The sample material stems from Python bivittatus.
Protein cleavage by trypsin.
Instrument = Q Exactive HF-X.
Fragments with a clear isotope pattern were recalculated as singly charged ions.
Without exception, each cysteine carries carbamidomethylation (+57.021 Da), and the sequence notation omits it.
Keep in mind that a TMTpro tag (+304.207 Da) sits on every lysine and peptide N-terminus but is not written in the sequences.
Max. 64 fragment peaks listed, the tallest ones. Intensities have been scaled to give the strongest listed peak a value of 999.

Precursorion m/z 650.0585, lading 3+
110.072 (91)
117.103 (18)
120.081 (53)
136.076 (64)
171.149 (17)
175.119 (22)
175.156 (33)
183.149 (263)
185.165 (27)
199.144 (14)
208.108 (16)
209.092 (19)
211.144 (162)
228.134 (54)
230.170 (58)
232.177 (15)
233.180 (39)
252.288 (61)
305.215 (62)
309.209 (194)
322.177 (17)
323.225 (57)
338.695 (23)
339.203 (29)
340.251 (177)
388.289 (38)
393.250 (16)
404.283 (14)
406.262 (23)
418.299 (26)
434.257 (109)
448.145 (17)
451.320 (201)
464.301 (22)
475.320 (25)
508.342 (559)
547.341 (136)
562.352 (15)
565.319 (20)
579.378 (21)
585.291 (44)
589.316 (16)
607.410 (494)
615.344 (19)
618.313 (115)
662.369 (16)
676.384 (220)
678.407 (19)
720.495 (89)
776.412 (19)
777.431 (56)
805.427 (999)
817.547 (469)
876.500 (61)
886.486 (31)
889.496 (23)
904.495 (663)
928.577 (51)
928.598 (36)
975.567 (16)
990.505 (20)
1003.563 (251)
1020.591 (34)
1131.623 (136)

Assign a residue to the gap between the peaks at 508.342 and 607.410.
Measured gap 99.068 versus residue mass 99.068: a match to valine (V).

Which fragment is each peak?
y(1) +K 451.32; y(2) +G 508.34; y(3) +V 607.41; y(4) +I 720.50; y(5) +P 817.55; b(1) +E 434.26; b(2) +L 547.34; b(3) +E 676.38; b(4) +E 805.43; b(5) +V 904.50; b(6) +V 1003.56; b(7) +Q 1131.62; y(6)-NH3 928.58; b(5)-H2O 886.49; a(1) 406.26; a(4) 777.43; a(5) 876.50; a(6) 975.57; internal-VV-CO 171.15; internal-PI-CO 183.15; internal-VV 199.14; internal-PI 211.14; internal-VQ 228.13; internal-QPI 339.20; whole tag 305.22

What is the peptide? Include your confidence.
ELEEVVQPIVGK, probability 0.99

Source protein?
78 kDa glucose-regulated protein (HSPA5, A0A9F5IKI6), residues 620 to 631.

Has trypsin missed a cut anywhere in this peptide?
No missed sites.